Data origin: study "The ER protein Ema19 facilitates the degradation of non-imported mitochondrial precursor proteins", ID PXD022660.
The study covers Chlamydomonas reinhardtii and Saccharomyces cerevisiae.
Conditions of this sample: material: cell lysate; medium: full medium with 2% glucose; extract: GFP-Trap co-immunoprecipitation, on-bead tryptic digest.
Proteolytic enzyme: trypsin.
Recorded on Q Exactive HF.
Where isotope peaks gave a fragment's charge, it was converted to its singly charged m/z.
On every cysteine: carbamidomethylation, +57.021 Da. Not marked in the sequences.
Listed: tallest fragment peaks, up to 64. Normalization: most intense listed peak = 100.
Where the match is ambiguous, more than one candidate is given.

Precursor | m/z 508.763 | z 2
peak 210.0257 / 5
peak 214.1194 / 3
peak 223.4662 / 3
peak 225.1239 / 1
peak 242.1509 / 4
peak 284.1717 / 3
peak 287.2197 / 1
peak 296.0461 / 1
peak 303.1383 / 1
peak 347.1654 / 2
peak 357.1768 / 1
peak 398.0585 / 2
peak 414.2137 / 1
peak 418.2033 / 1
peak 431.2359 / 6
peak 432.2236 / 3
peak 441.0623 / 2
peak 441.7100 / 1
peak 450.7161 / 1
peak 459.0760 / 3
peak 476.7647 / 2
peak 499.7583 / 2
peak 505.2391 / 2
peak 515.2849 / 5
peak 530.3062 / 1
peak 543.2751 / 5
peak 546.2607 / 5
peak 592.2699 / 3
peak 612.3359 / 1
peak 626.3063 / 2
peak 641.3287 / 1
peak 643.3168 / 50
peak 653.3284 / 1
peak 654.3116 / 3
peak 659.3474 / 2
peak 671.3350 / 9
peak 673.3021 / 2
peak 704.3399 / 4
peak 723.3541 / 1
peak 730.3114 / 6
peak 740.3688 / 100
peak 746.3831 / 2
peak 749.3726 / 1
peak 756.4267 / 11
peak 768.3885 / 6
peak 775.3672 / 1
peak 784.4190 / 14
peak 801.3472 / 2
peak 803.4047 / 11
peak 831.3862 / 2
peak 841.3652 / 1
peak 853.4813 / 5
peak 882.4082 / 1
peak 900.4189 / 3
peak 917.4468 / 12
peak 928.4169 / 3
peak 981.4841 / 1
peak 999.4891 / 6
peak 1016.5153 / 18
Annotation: 284.1717: y2; 530.3062: y4; 659.3474: y5; 746.3831: y6; 803.4047: y7; 917.4468: y8; 214.1194: b2; 900.4189: y8-17; 450.7161: y8-17(2+); 499.7583: prec-18(2+); 1016.5153: prec
Peptide call: VNGSEFVHK, highly likely
Formula: C45H69N13O14; Share of listed intensity explained: 16%; Cleavages seen: 6 of 8; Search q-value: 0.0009; Organism: Saccharomyces cerevisiae; Residues the ladder does not order: F6-V7, H8-K9